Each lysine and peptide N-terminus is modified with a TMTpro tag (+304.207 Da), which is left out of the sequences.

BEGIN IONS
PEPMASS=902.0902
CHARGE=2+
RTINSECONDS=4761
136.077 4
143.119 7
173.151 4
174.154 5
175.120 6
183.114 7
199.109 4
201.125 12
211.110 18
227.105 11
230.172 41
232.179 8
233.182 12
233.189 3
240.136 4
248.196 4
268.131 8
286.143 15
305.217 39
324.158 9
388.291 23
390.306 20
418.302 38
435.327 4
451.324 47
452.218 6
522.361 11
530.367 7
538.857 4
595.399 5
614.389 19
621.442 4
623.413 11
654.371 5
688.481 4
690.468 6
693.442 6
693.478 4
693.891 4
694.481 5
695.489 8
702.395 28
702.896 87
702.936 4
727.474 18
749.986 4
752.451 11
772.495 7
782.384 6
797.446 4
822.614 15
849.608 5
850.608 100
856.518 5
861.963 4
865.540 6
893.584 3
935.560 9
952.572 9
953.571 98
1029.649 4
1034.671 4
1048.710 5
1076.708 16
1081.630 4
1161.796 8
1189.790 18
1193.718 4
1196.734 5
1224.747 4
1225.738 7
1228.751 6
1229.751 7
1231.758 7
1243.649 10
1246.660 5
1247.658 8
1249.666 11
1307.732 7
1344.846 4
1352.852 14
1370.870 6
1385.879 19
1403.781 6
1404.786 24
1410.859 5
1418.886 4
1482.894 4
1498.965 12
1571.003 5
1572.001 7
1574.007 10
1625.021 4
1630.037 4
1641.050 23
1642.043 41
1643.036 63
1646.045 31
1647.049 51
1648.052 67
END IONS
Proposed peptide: IKPELYK (high)
Modified residues: only the fixed ones; Mass error: +9.5 ppm; Share of listed intensity explained: 36%; Bonds covered: 6 of 6; Measured neutral mass: 1802.166 Da
Peak annotations: immonium Y at 136.08, tag ion at 305.22, a1 at 390.31, b1 at 418.30, y1 at 451.32, b4++ at 538.86, b5++ at 595.40, y2 at 614.39, y6++ at 693.44, y3 at 727.47, internal KPEL at 772.50, a2 at 822.61, b2 at 850.61, y4 at 856.52, p-NH3++ at 893.58, y5-H2O at 935.56, y5 at 953.57, a4 at 1048.71, b4 at 1076.71, a5 at 1161.80, b5 at 1189.79, b6 at 1352.85, y6 at 1385.88

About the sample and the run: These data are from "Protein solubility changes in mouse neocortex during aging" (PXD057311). The specimen is from Mus musculus. Protein digestion was performed with trypsin. For these measurements the instrument was Orbitrap Exploris 480 and fragmentation was done by HCD.